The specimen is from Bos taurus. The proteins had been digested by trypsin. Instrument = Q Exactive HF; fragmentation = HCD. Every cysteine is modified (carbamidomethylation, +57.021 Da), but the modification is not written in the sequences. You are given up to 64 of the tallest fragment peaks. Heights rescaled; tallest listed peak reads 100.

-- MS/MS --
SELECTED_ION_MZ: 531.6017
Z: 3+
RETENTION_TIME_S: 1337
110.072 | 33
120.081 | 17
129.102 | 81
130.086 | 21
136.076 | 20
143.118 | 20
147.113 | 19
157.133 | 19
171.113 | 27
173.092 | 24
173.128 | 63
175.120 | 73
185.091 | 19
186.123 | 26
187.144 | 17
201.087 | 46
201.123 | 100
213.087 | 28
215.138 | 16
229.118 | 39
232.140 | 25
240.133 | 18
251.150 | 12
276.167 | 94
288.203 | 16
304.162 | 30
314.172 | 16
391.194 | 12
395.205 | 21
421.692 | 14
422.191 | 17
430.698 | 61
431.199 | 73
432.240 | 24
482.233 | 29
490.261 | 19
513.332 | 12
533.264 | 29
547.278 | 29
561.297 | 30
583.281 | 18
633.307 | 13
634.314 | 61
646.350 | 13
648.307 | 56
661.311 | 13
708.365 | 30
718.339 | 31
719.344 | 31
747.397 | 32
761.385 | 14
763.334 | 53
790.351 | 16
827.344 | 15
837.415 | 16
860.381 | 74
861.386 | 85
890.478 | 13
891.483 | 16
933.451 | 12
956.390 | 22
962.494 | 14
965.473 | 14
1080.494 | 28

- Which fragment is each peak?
  y1+ +R 175.120
y2+ +T 276.167
y3+ +D 391.194
y4+ +V 490.261
y5+ +A 561.297
y6+ +F 708.365
y7+ +E 837.415
y8+ +Q 965.473
y9+ +D 1080.494
y11++ +GK 633.307
b2+ +VE 229.118
a2+ 201.123
Imm-F 120.081

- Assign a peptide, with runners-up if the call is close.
  VEVGKDQEFAVDTR (secure, 99%)

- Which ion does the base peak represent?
  m/z 201.123 represents a2+, namely the first 2 residues (VE), charge 1+, minus CO.